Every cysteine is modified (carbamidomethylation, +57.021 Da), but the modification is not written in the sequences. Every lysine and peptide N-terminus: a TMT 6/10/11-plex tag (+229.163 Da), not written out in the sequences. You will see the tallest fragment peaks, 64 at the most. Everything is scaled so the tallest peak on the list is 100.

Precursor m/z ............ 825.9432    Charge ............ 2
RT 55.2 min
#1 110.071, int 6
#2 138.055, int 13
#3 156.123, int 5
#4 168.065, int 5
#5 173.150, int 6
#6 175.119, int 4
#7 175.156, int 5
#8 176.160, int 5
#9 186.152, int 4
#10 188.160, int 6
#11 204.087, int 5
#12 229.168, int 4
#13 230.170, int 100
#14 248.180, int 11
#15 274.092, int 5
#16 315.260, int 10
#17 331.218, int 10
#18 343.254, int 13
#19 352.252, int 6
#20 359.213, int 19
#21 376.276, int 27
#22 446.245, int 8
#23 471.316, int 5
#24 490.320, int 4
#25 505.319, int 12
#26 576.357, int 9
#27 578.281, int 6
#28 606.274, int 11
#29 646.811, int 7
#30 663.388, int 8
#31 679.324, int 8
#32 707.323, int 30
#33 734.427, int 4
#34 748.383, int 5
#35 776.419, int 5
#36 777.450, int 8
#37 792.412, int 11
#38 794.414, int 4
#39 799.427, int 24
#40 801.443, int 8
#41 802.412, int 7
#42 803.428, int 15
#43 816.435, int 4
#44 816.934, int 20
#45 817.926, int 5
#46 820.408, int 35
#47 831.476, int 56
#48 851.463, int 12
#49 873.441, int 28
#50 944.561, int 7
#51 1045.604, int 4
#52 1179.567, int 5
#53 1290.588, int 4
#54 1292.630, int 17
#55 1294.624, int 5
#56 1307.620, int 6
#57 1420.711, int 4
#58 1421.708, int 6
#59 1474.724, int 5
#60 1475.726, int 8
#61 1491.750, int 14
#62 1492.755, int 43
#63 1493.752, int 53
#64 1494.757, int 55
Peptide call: ESCTLPASAEK
ID confidence: 99%
Other candidates: none close
Formula: C64[13C]8H121N15[15N]2O24S
Monoisotopic mass: 1649.8700 Da
Explained intensity: 44%
Cleavages seen: 10 of 10
Organism: Bos taurus
Measured neutral mass: 1649.872 Da
Order taken from the database: none
Assigned peaks: tag ion = 230.170 | y6 = 831.476 | b5 = 820.408 | b4 = 707.323 | y1 = 376.276 | precursor-H2O^2+ = 816.934 | b1 = 359.213 | y2 = 505.319 | b3 = 606.274 | a5 = 792.412 | a1 = 331.218 | y3 = 576.357 | a4 = 679.324 | b2 = 446.245 | y4 = 663.388 | y7 = 944.561 | a3 = 578.281 | y8 = 1045.604 | y5 = 734.427

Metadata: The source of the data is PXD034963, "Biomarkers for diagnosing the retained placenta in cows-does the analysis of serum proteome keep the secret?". The biological source of the sample is Bos taurus. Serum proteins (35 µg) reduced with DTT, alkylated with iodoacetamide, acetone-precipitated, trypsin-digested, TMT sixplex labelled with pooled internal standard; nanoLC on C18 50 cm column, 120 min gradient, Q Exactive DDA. Conditions of this sample: material: serum; time: 12-24 h after calving; mixed groups: retained placenta and physiologic puerperium samples plus pooled internal standard. The peptides result from digestion with trypsin. These spectra were measured on Q Exactive.